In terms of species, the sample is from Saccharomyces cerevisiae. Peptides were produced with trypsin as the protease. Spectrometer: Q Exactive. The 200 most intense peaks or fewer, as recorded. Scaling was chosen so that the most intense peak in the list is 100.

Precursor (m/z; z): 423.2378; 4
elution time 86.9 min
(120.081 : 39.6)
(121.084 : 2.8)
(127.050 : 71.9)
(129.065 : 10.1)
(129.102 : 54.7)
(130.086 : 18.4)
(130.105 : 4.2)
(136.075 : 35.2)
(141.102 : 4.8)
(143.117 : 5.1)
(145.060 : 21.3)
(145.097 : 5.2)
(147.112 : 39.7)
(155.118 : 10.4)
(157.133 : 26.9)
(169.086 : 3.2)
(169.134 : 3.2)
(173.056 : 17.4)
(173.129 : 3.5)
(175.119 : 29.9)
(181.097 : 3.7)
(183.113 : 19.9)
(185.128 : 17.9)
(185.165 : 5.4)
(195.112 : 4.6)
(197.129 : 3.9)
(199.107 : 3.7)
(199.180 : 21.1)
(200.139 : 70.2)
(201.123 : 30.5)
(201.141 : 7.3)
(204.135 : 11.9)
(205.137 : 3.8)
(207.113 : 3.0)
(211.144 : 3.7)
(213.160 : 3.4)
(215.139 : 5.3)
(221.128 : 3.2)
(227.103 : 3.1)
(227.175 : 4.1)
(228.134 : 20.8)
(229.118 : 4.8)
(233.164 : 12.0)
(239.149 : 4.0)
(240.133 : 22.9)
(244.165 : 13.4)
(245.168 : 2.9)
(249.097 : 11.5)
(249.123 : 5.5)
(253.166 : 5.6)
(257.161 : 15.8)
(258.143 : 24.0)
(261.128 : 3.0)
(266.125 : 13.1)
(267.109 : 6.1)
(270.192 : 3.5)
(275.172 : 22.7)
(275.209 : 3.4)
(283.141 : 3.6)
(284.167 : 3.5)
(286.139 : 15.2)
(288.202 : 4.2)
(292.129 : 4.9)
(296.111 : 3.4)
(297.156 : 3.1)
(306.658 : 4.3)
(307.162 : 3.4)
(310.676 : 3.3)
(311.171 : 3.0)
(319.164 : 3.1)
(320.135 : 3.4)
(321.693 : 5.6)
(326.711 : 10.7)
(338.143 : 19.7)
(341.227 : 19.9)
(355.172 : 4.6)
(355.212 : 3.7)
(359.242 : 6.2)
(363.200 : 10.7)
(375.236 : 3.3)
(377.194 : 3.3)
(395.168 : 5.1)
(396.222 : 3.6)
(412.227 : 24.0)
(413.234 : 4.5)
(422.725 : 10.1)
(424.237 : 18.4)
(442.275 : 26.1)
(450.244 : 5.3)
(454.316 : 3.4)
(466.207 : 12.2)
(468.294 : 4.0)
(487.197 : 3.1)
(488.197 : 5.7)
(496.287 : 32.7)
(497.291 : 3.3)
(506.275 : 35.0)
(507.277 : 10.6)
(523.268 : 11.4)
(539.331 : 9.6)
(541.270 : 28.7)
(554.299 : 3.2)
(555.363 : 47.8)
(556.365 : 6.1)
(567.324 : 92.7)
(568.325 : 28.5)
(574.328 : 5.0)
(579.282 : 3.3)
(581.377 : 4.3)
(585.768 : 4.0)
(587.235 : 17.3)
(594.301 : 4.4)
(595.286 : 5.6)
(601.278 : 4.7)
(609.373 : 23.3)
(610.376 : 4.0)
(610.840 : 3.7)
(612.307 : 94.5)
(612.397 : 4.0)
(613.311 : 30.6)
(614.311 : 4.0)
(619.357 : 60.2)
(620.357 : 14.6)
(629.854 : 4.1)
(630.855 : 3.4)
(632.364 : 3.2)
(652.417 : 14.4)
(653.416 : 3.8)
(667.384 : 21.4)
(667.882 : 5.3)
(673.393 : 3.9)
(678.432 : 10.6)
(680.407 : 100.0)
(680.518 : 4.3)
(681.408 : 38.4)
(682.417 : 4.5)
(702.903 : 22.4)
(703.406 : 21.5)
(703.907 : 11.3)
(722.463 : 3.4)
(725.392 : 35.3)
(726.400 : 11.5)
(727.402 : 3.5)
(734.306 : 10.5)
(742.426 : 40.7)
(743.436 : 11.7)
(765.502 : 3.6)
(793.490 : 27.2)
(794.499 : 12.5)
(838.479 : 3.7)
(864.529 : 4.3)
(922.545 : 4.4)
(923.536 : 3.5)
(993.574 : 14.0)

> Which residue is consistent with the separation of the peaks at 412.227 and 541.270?
The distance between the peaks is 129.043, which fits the residue mass of glutamate (E), 129.043.

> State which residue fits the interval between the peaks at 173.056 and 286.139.
The gap is 113.083, which matches leucine or isoleucine (L/I), residue mass 113.084.

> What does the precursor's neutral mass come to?
The expression (m/z − 1.00728) × 4 evaluates to 1688.922 Da.

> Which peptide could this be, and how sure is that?
1) GDIALRPEILAEHQK, almost certain, 99%

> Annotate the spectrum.
y5	612.31
y1-H2O	129.10
y1	147.11
y6	725.39
internal-LRPE	496.29
y5 iso1	613.31
y4	541.27
y3	412.23
a3	258.14
y2	275.17
y12(2+)	702.90
y12(2+) iso1	703.41
y11(2+)	667.38
a2	145.06
internal-ALR	341.23
internal-AEH	338.14
y1-NH3	130.09
b2	173.06
y2-H2O	257.16
b3	286.14
internal-AEHQ	466.21
y6 iso1	726.40
y4-H2O	523.27
y12(2+) iso2	703.91
y6(2+)	363.20
y5-NH3	595.29
y11(2+) iso1	667.88
internal-EHQ	395.17
y3 iso1	413.23
y5-H2O	594.30
y5(2+)	306.66
y1-H2O iso1	130.11
y5 iso2	614.31
y4(3+)	181.10
y7	838.48
y10(2+)	610.84
y6 iso2	727.40
internal-AEH-H2O	320.14
y5(2+) iso1	307.16
internal-IALR	454.32
internal-LRPE iso1	497.29

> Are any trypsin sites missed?
Missed cleavages: none.